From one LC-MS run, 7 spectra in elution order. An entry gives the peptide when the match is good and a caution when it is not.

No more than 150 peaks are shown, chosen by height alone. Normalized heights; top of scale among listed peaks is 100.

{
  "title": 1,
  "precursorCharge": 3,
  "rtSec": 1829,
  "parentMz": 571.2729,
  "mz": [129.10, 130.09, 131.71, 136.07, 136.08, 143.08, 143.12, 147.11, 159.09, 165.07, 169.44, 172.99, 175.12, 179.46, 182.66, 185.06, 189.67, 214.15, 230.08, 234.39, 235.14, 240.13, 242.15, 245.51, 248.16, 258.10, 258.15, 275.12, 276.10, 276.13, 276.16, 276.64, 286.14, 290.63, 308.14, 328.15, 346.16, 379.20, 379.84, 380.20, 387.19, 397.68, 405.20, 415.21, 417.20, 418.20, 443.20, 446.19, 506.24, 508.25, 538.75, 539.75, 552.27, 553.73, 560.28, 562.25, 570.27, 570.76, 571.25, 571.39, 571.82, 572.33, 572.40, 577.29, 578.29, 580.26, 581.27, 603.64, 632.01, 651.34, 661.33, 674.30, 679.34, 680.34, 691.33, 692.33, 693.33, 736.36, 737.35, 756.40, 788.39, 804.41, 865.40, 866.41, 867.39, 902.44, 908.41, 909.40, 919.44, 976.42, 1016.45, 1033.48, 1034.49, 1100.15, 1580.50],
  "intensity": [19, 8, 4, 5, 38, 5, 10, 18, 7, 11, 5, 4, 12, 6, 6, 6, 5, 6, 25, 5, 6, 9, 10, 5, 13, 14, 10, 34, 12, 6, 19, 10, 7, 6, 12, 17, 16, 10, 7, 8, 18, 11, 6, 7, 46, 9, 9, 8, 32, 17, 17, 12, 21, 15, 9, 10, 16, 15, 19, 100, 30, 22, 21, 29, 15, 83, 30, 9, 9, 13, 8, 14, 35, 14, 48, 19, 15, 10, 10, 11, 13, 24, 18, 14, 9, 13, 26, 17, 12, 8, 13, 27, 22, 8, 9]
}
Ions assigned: 147.11: y1+; 276.16: y2+; 405.20: y3+; 506.24: y4+; 577.29: y5+; 691.33: y6+; 804.41: y7+; 919.44: y8+; 1033.48: y9+; 275.12: b2+; 346.16: b3+; 417.20: b4+; 580.26: b5+; 290.63: b5++; 679.34: b6+; 908.41: b8+; 129.10: y1-H2O+; 130.09: y1-NH3+; 258.15: y2-H2O+; 387.19: y3-H2O+; 674.30: y6-NH3+; 1016.45: y9-NH3+; 508.25: y9-H2O++; 328.15: b3-H2O+; 562.25: b5-H2O+; 661.33: b6-H2O+; 446.19: b8-NH3++; 552.27: a5+; 651.34: a6+; 143.08: internal AA; 230.08: internal NN[Deamidated]; 443.20: internal HAAY; 136.08: Y immonium; 276.13: b2+ iso1; 418.20: b4+ iso1; 578.29: y5+ iso1; 581.27: b5+ iso1; 680.34: b6+ iso1; 692.33: y6+ iso1; 693.33: y6+ iso2; 1034.49: y9+ iso1
Hits:
1. HHAAYVNN[Deamidated]LNATEEK (75%)
2. HHAAYVN[Deamidated]NLNATEEK (20%)
The fragments leave the site open.
Neutral mass: 1710.797 Da

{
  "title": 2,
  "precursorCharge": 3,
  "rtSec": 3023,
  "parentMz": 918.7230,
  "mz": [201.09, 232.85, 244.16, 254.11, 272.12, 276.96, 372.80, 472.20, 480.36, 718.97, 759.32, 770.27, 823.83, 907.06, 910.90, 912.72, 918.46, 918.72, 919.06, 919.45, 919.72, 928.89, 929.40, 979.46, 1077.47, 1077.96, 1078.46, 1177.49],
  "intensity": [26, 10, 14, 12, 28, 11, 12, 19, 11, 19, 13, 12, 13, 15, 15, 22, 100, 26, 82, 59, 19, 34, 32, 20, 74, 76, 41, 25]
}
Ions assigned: 244.16: y2+; 979.46: y11+; 928.89: y20++; 1077.47: y23++; 1177.49: y25++; 201.09: b2+; 272.12: b3+; 472.20: b5+; 254.11: b3-H2O+; 912.72: prec-H2O+++; 918.72: prec+++; 919.06: prec+++ iso1; 929.40: y20++ iso1; 1077.96: y23++ iso1; 1078.46: y23++ iso2
Hits:
1. EAAEAEPAEPSSPAAEAEGASASSTSSPK with a calcium ion in place of two protons (+37.947 Da) (unlocalised) (40%)
Neutral mass: 2753.147 Da

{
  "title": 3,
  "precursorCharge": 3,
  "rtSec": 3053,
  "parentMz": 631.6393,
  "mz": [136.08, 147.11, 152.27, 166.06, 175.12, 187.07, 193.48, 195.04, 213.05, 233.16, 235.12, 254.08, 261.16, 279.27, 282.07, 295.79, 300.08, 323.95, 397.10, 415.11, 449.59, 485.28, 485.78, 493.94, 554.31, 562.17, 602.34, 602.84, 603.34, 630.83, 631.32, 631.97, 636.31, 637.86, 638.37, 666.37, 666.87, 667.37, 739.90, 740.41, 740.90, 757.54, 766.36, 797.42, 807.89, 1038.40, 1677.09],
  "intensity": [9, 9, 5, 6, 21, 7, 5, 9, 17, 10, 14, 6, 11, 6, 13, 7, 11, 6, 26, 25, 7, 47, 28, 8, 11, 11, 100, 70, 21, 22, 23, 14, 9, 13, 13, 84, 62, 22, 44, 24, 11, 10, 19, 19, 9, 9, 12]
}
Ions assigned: 175.12: y1+; 485.28: y8++; 602.34: y10++; 637.86: y11++; 666.37: y12++; 739.90: y13++; 797.42: y14++; 213.05: b2+; 300.08: b3+; 415.11: b4+; 562.17: b5+; 195.04: b2-H2O+; 282.07: b3-H2O+; 397.10: b4-H2O+; 235.12: internal PH; 485.78: y8++ iso1; 602.84: y10++ iso1; 603.34: y10++ iso2; 638.37: y11++ iso1; 666.87: y12++ iso1; 667.37: y12++ iso2
Hits:
1. DN[Ammonia-loss]SDFGAPHPQVQSVRR (75%)
Neutral mass: 1891.896 Da

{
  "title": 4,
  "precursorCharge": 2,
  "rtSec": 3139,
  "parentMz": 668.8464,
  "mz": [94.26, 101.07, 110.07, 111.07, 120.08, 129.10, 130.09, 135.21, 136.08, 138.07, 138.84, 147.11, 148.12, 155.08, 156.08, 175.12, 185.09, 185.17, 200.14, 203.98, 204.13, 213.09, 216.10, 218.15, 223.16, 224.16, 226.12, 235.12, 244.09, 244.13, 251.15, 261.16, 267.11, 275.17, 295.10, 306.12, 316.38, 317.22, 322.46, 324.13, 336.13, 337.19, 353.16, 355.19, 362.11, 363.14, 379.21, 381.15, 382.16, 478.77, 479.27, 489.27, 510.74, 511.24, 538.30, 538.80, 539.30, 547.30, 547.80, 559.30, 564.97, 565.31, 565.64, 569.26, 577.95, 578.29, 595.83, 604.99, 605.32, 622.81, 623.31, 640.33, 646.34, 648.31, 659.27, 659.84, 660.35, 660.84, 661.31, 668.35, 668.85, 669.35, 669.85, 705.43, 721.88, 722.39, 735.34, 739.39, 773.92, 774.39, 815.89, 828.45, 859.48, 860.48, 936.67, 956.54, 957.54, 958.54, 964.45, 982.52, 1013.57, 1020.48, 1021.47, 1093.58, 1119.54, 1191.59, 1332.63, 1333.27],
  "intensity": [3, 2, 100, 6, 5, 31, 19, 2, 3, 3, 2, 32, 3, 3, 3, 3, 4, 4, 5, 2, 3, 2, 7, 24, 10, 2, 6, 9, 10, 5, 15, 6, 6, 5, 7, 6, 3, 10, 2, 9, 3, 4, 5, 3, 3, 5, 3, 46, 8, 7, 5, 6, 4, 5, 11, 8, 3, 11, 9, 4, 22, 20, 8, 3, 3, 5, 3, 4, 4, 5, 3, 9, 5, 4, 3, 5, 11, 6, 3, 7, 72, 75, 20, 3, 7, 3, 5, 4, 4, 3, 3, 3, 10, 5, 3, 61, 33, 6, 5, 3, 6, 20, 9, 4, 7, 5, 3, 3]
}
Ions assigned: 147.11: y1+; 218.15: y2+; 317.22: y3+; 489.27: y5+; 859.48: y9+; 956.54: y10+; 478.77: y10++; 547.30: y11++; 244.09: b2+; 381.15: b3+; 648.31: b6+; 735.34: b7+; 1020.48: b10+; 510.74: b10++; 1119.54: b11+; 129.10: y1-H2O+; 130.09: y1-NH3+; 200.14: y2-H2O+; 538.30: y11-H2O++; 363.14: b3-H2O+; 216.10: a2+; 353.16: a3+; 659.84: prec-H2O++; 668.85: prec++; 155.08: internal PG; 235.12: internal HP; 267.11: internal EH; 110.07: H immonium; 111.07: H immonium iso1; 148.12: y1+ iso1; 382.16: b3+ iso1; 479.27: y10++ iso1; 511.24: b10++ iso1; 538.80: y11-H2O++ iso1; 539.30: y11-H2O++ iso2; 547.80: y11++ iso1; 669.35: prec++ iso1; 669.85: prec++ iso2; 860.48: y9+ iso1; 957.54: y10+ iso1; 958.54: y10+ iso2
Hits:
1. [Carbamidomethyl]-GEHPGLSIGDVAK (60%)
2. GE[Carbamidomethyl]HPGLSIGDVAK (15%)
The fragments leave the site open.
Neutral mass: 1335.678 Da

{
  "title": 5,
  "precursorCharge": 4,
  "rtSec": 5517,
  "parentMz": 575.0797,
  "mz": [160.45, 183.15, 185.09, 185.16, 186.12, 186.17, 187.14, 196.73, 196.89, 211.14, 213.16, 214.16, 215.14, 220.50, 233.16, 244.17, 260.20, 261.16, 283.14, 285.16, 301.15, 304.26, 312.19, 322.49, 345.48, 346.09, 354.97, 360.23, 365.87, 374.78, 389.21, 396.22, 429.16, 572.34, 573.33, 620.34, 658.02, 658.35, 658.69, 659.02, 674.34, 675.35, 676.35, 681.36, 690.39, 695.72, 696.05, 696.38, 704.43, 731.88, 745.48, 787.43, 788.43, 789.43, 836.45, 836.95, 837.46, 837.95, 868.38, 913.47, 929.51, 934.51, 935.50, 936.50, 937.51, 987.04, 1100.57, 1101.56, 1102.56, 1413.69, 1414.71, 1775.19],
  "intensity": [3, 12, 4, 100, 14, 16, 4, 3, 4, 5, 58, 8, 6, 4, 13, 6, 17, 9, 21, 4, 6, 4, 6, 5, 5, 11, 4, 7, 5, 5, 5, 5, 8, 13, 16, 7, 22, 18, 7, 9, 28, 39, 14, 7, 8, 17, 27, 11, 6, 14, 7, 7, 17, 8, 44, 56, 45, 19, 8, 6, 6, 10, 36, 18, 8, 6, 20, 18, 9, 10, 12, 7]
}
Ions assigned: 260.20: y2+; 573.33: y5+; 681.36: y11++; 731.88: y12++; 788.43: y13++; 836.95: y14++; 929.51: y16++; 658.02: y17+++; 695.72: y18+++; 213.16: b2+; 704.43: b7-H2O+; 185.16: a2+; 183.15: internal PI-CO; 186.12: internal GK; 187.14: internal IT-CO; 211.14: internal PI; 215.14: internal IT; 233.16: internal IF-CO; 261.16: internal IF; 285.16: internal ING; 312.19: internal PIT; 429.16: internal DPTN[Deamidated]; 572.34: internal PITIF; 186.17: a2+ iso1; 214.16: b2+ iso1; 658.35: y17+++ iso1; 658.69: y17+++ iso2; 659.02: y17+++ iso3; 696.05: y18+++ iso1; 696.38: y18+++ iso2; 837.46: y14++ iso1; 837.95: y14++ iso2
Hits:
1. LVINGKPITIFQERDPTN[Deamidated]IK (30%)
2. LVINGKPITIFQ[Deamidated]ERDPTNIK (10%)
The fragments leave the site open.
Neutral mass: 2296.290 Da

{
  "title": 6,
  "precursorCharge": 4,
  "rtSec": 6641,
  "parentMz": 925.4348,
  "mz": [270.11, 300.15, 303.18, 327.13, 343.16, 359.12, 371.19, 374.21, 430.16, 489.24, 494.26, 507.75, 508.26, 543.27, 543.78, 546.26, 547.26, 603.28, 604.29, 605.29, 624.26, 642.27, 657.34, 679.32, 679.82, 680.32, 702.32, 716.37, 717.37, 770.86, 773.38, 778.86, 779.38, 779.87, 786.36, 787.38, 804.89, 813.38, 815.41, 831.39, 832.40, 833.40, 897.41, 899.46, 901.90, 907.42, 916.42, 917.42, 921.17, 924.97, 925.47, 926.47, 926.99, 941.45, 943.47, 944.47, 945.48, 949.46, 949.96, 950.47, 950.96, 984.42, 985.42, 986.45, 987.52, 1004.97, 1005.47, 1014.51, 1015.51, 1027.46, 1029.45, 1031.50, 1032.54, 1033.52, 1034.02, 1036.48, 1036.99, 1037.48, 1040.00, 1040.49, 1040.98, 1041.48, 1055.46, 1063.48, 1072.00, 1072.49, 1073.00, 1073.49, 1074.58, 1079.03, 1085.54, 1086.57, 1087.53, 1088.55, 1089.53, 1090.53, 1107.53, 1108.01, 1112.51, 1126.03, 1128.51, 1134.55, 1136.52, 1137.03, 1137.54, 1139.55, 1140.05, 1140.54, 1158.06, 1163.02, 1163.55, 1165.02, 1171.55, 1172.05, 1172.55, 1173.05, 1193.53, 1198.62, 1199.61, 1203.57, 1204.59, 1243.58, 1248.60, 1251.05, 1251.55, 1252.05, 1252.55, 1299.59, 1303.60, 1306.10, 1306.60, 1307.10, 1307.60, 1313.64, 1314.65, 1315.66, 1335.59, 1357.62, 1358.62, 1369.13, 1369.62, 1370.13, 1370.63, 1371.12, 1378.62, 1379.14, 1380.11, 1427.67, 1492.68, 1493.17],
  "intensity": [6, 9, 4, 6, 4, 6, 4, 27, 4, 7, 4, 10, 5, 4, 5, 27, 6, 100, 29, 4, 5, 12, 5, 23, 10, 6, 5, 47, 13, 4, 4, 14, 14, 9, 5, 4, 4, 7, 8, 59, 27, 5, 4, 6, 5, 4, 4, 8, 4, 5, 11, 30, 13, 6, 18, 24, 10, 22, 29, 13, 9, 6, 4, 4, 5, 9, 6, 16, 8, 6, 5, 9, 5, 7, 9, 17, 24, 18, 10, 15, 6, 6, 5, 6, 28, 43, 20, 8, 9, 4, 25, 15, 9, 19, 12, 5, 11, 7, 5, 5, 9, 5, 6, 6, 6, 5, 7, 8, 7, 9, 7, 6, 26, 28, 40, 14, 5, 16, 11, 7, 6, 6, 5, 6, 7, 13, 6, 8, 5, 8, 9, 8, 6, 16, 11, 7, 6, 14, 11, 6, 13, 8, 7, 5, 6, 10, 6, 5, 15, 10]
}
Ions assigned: 303.18: y3+; 374.21: y4+; 489.24: y5+; 546.26: y6+; 603.28: y7+; 716.37: y8+; 831.39: y9+; 944.47: y10+; 1031.50: y11+; 1088.55: y12+; 1203.57: y13+; 1357.62: y15+; 679.32: y15++; 1036.48: y22++; 1072.00: y23++; 1136.52: y24++; 1193.53: y25++; 1251.05: y26++; 1378.62: y29++; 300.15: b3+; 702.32: b6+; 815.41: b7+; 943.47: b8+; 1014.51: b9+; 507.75: b9++; 1085.54: b10+; 543.27: b10++; 1198.62: b11+; 1313.64: b12+; 657.34: b12++; 1427.67: b13+; 778.86: b14++; 949.46: b18++; 1033.52: b20++; 1171.55: b22++; 1248.60: b24++; 1306.10: b25++; 813.38: y9-H2O+; 1027.46: y22-H2O++; 1040.00: y23-CH4SO++; 1063.48: y23-NH3++; 1163.02: b22-NH3++; 1369.13: b27-H2O++; 1369.62: b27-NH3++; 921.17: prec-NH3++++; 270.11: internal PGN[Deamidated]; 327.13: internal PGN[Deamidated]G; 343.16: internal LDN; 359.12: internal DNE; 371.19: internal AALD; 430.16: internal DNEA; 508.26: b9++ iso1; 543.78: b10++ iso1; 547.26: y6+ iso1; 604.29: y7+ iso1; 605.29: y7+ iso2; 679.82: y15++ iso1; 680.32: y15++ iso2; 717.37: y8+ iso1; 832.40: y9+ iso1; 833.40: y9+ iso2; 945.48: y10+ iso1; 949.96: b18++ iso1; 950.47: b18++ iso2; 950.96: b18++ iso3; 1015.51: b9+ iso1; 1034.02: b20++ iso1; 1036.99: y22++ iso1; 1037.48: y22++ iso2; 1040.49: y23-CH4SO++ iso1; 1040.98: y23-CH4SO++ iso2; 1041.48: y23-CH4SO++ iso3; 1072.49: y23++ iso1; 1073.00: y23++ iso2; 1172.05: b22++ iso1; 1172.55: b22++ iso2; 1173.05: b22++ iso3; 1199.61: b11+ iso1; 1251.55: y26++ iso1; 1252.05: y26++ iso2; 1252.55: y26++ iso3; 1306.60: b25++ iso1; 1307.10: b25++ iso2; 1307.60: b25++ iso3; 1314.65: b12+ iso1; 1315.66: b12+ iso2; 1358.62: y15+ iso1; 1370.13: b27-NH3++ iso1; 1370.63: b27-NH3++ iso2; 1371.12: b27-NH3++ iso3
Hits:
1. ADLMDRLQAALDNEAGGRPAM[Oxidation]EPGN[Deamidated]GSLDLGGDAAGR (80%)
2. ADLMDRLQAALDNEAGGRP[Oxidation]AMEPGN[Deamidated]GSLDLGGDAAGR (10%)
3. ADLMDRLQAALDNEAGGRPAMEP[Oxidation]GN[Deamidated]GSLDLGGDAAGR (5%)
The fragments leave the site open.
Neutral mass: 3697.710 Da

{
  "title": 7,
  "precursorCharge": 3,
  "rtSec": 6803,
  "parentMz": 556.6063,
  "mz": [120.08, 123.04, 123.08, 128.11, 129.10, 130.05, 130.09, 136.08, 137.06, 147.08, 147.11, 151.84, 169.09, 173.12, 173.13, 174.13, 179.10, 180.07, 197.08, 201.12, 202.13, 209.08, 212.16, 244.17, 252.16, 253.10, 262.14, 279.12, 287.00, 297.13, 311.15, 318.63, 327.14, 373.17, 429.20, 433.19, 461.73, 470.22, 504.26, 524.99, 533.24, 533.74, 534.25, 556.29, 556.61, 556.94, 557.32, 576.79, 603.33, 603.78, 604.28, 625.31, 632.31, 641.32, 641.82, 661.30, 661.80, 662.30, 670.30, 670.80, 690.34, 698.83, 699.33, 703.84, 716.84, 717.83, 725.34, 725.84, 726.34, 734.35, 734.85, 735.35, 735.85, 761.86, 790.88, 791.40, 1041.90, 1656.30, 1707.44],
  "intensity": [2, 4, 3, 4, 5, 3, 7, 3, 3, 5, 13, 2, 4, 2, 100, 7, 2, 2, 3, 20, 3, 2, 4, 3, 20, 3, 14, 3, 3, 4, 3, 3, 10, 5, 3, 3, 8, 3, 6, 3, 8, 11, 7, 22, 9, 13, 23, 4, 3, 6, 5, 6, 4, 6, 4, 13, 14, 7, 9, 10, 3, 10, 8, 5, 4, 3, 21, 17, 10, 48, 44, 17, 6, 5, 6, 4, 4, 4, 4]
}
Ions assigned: 147.11: y1+; 262.14: y2+; 504.26: y4+; 603.33: y5+; 576.79: y10++; 641.32: y11++; 698.83: y12++; 734.35: y13++; 790.88: y14++; 201.12: b2+; 129.10: y1-H2O+; 130.09: y1-NH3+; 373.17: y3-H2O+; 632.31: y11-H2O++; 725.34: y13-H2O++; 173.13: a2+; 244.17: a3+; 556.61: prec+++; 429.20: internal LADE; 174.13: a2+ iso1; 202.13: b2+ iso1; 556.94: prec+++ iso1; 641.82: y11++ iso1; 699.33: y12++ iso1; 725.84: y13-H2O++ iso1; 726.34: y13-H2O++ iso2; 734.85: y13++ iso1; 735.35: y13++ iso2; 735.85: y13++ iso3
Hits:
1. SLADELALVDVLEDK with a calcium ion in place of two protons (+37.947 Da) (unlocalised) (90%)
Neutral mass: 1666.797 Da

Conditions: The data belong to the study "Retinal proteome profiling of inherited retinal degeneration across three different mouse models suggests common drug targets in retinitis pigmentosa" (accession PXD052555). The sample originates from Mus musculus. The sample: material: retina; genotype: wild type; health: healthy; time: postnatal day 38; setting: dark rearing to postnatal day 28, then cyclic light rearing for 9 days; sex: male. Digest: trypsin. Which instrument and fragmentation? Q Exactive and HCD.